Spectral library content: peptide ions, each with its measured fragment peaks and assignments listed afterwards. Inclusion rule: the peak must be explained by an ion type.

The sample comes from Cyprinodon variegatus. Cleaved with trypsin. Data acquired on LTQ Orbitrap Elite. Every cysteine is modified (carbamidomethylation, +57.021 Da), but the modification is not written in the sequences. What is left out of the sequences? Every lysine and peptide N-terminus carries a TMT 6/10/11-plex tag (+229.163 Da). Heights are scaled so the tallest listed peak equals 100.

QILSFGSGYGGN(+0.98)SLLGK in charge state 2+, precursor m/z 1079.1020
(230.170 92) whole tag
(330.234 36) a1
(358.229 100) b1
(376.277 14) y1
(433.298 36) y2
(443.317 29) a2
(471.312 50) b2
(546.383 22) y3
(556.402 11) a3
(584.397 37) b3
(653.417 8) b4-18
(659.465 9) y4
(671.429 39) b4
(746.499 53) y5
(861.525 6) y6
(875.513 9) b6
(975.568 13) y8
(1019.575 7) b8
(1339.691 15) y12
(1411.698 10) b12
Probability: 0.99

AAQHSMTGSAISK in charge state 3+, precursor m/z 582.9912
(110.071 73) imm(H)
(230.170 33) whole tag
(372.244 22) b2
(376.275 13) y1
(419.215 8) b6-18^2
(463.307 40) y2
(469.740 9) b7-18^2
(472.307 20) a3
(500.302 100) b3
(576.390 15) y3
(637.359 66) b4
(706.383 33) b5-18
(724.393 69) b5
Probability: 0.99